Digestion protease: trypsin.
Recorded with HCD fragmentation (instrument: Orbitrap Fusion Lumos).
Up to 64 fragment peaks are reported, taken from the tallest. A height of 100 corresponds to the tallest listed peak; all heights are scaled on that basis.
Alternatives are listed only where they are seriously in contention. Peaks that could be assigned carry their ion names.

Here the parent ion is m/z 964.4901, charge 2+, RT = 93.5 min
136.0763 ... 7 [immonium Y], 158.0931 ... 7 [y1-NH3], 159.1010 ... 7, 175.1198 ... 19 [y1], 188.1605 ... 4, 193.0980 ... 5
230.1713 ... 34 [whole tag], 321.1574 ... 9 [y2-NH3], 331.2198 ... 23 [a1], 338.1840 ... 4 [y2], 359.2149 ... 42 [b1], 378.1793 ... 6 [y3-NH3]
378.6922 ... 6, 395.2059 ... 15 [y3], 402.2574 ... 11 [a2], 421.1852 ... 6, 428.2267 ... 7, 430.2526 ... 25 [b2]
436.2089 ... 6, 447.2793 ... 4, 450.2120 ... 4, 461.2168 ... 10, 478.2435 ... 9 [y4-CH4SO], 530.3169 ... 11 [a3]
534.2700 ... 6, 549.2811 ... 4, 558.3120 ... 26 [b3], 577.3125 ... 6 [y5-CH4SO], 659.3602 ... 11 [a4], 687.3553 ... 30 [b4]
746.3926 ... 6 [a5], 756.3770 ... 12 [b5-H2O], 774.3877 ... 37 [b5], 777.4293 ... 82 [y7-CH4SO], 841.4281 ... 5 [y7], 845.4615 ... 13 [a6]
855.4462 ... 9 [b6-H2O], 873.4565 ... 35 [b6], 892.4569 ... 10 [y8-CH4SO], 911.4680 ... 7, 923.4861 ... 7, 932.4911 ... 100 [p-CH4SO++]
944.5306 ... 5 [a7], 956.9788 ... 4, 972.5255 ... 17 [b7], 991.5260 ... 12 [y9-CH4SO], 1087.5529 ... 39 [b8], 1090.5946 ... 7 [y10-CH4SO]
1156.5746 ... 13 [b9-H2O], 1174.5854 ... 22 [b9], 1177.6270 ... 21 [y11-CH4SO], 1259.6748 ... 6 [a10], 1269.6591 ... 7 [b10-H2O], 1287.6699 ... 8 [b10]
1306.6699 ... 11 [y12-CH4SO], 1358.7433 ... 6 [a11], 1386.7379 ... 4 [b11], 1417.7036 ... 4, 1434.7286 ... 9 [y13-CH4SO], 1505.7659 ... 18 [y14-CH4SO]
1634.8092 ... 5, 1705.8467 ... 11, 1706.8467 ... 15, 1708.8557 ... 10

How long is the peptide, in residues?
Peptide length = 15 residues.

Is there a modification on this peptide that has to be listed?
Yes, as follows: a TMT 6/10/11-plex tag on the N-terminus and oxidation on M12.

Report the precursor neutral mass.
Neutral mass: 1926.966 Da; formula: (m/z − 1.00728) × 2.

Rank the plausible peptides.
(+229.16)-EAQESVVDSIVM(+15.99)GYR
Probability: 99%
Not ruled out: n/a